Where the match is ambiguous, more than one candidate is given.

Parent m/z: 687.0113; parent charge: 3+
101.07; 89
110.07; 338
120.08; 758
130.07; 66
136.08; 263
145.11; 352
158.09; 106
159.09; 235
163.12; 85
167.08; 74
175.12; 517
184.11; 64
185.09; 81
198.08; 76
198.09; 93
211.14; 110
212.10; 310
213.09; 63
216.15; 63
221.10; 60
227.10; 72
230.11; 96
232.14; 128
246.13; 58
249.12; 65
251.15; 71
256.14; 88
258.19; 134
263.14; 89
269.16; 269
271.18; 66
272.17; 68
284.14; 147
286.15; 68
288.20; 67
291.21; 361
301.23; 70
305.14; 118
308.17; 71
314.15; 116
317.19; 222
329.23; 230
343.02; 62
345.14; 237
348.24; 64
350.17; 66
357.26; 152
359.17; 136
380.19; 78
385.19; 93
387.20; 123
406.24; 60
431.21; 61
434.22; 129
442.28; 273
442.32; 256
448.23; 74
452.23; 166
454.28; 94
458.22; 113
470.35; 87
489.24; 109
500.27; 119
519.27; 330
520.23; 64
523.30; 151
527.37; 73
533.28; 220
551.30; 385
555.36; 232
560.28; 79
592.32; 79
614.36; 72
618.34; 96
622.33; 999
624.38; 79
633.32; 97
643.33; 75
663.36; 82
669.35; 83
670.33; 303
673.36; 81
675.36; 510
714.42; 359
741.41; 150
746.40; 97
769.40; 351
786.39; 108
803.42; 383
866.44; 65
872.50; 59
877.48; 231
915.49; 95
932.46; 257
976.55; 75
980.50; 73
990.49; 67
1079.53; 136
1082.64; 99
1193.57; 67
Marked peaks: 175.12 [y1], 288.20 [y2], 448.23 [y3], 519.27 [y4], 618.34 [y5], 675.36 [y6], 803.42 [y7], 932.46 [y8], 1079.53 [y9], 1193.57 [y10], 308.17 [b1], 452.23 [b3], 551.30 [b4], 622.33 [b5], 769.40 [b6], 980.50 [b8], 158.09 [y1-NH3], 271.18 [y2-NH3], 431.21 [y3-NH3], 786.39 [y7-NH3], 458.22 [y8-NH3++], 434.22 [b3-H2O], 533.28 [b4-H2O], 523.30 [a4], 741.41 [a6], 184.11 [int. PN-CO], 212.10 [int. PN], 359.17 [int. FPN], 101.07 [Q immonium], 120.08 [F immonium], 136.08 [Y immonium], 145.11 [whole tag]
Proposed peptides:
#1 [+144.1021]-YGSVAFPNFEQGVAC[+57.0215]LR: confident
PTMs: an iTRAQ 4-plex tag on the N-terminus and carbamidomethylation on C15
Formula: C90[13C]3H139N24[15N]O26S
Calculated mass: 2058.0115 Da
Intensity explained: 48%
Protein match: Alkyldihydroxyacetonephosphate synthase, peroxisomal (Agps, Q8C0I1)
Protein positions: 377-393
Taxon: Mus musculus
Observed mass: 2058.012 Da

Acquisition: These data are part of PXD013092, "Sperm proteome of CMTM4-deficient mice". The sample was obtained from Mus musculus. Cleaved with trypsin. What were the spectra measured on? Q Exactive.